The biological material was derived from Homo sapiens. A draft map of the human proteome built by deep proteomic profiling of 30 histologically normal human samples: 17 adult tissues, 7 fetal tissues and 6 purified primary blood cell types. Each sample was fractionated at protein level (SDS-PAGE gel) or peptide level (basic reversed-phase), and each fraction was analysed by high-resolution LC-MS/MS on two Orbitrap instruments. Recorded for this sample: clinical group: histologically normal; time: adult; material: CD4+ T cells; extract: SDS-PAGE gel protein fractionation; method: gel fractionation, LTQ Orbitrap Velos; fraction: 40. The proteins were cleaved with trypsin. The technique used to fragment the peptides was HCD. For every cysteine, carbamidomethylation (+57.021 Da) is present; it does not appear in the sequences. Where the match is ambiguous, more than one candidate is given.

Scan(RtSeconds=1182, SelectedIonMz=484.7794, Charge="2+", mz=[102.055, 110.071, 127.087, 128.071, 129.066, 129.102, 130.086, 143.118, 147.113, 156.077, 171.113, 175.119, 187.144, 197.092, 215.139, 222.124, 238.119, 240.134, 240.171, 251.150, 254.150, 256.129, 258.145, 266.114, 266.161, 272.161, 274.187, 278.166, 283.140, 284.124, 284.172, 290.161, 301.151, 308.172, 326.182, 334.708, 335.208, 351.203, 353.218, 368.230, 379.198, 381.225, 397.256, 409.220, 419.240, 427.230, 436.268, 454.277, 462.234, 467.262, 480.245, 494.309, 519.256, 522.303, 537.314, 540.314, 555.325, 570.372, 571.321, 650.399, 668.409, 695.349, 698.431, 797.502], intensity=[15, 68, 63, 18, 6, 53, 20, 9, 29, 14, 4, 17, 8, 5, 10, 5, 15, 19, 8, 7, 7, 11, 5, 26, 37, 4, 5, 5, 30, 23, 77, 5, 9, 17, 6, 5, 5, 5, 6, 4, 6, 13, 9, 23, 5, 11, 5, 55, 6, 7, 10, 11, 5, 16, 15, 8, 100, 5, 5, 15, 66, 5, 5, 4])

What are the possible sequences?
  (+43.01)-EKLTGLHK (99%)

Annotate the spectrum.
mz,ion
147.113,y1
284.172,y2
397.256,y3
454.277,y4
555.325,y5
278.166,y5 2+
668.409,y6
334.708,y6 2+
301.151,b2
258.145,b4 2+
129.102,y1-H2O
130.086,y1-NH3
266.161,y2-H2O
436.268,y4-H2O
537.314,y5-H2O
650.399,y6-H2O
283.140,b2-H2O
284.124,b2-NH3
143.118,int(GL-CO)
171.113,int(GL)
187.144,int(LT-CO)
215.139,int(LT)
251.150,int(LH)
254.150,int(LTG-H2O)
272.161,int(LTG)
308.172,int(GLH)
409.220,int(TGLH)
102.055,imm(E)
110.071,imm(H)

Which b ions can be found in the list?
b2 and b4.